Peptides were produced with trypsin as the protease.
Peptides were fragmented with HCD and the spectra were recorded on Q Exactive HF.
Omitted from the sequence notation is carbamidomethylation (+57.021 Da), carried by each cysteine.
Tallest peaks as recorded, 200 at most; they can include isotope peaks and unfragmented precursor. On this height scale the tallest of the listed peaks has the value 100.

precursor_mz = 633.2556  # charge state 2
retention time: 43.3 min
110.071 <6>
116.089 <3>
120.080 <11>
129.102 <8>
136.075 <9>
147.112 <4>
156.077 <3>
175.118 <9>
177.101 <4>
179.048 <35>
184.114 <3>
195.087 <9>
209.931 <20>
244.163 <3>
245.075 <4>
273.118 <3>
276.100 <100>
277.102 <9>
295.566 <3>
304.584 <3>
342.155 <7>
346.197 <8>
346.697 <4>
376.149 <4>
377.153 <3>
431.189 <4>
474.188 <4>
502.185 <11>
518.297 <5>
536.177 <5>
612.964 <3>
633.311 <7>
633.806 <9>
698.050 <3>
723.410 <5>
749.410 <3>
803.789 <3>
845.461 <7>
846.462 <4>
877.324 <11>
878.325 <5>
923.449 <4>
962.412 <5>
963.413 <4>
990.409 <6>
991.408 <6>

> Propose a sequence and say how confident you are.
GHFCPYDIPC
How sure: 99%

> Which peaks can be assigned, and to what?
  179.048 y(1)
  276.100 y(2)
  195.087 b(2)
  342.155 b(3)
  502.185 b(4)
  877.324 b(7)
  990.409 b(8)
  474.188 a(4)
  962.412 a(8)
  376.149 int PYD
  536.177 int CPYD
  110.071 immonium H
  120.080 immonium F
  136.075 immonium Y
  277.102 y(2) isotope
  878.325 b(7) isotope
  963.413 a(8) isotope
  991.408 b(8) isotope

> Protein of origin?
Uncharacterized protein LOC116290938 (LOC116290938, A0A6P8HMQ5, Actinia tenebrosa), residues 249 to 258; number of other genes with the same peptide: 1.

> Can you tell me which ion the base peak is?
m/z 276.100 is identified as y(2), representing the last 2 residues (PC), charge 1+.

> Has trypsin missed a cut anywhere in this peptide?
None were missed.

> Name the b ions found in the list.
b2, b3, b4, b7 and b8.